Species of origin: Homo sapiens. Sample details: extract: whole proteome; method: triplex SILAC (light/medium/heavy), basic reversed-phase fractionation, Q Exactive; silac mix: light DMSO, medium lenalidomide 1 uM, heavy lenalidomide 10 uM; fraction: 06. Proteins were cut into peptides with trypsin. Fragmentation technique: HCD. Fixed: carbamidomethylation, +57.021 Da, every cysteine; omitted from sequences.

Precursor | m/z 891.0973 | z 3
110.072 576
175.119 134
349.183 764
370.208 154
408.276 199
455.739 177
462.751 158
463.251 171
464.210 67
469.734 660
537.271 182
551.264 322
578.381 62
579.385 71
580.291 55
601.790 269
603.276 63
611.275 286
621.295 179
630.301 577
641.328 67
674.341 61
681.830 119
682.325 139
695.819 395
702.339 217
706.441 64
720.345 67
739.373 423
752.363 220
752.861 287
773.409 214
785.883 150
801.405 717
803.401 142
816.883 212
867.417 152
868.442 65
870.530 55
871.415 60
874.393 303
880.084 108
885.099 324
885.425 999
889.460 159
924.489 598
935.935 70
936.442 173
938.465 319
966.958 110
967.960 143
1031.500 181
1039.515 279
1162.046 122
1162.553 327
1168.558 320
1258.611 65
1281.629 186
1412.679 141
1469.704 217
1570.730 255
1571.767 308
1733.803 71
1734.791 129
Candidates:
- RGQTCVVHYTGMLEDGKKFDSSR, probability 0.99
Molecular formula: C112H179N35O37S2; Calculated mass: 2670.2643 Da; Precursor mass error: +2.2 ppm; Explained intensity: 81%; Backbone bonds with an ion: 16 of 22; Protein: Peptidyl-prolyl cis-trans isomerase FKBP1A (FKBP1A, P62942); Protein positions: 19-41; Protein's organism: Homo sapiens; Measured neutral mass: 2670.270 Da; Order not fixed by the main ion series: R1-C5, G16-K17
Interpreted peaks:
110.072	H immonium
175.119	y1
349.183	y3
462.751	y8²⁺
463.251	y8²⁺ isotope
464.210	y4
469.734	b8²⁺
551.264	b9²⁺
601.790	b10²⁺
603.276	b5
611.275	y5
621.295	b11-H2O²⁺
630.301	b11²⁺
641.328	y11²⁺
674.341	a6
695.819	b12²⁺
702.339	b6
739.373	y6
752.363	b13²⁺
752.861	b13²⁺ isotope
773.409	a7
785.883	y14²⁺
801.405	b7
816.883	b14²⁺
867.417	y15²⁺
874.393	b15²⁺
885.099	parent-H2O³⁺
885.425	parent-NH3³⁺
924.489	y8
935.935	y16²⁺
938.465	b8
966.958	b17²⁺
1039.515	y9
1162.046	b20²⁺
1162.553	b20²⁺ isotope
1168.558	y10
1281.629	y11
1412.679	y12
1469.704	y13
1570.730	y14
1733.803	y15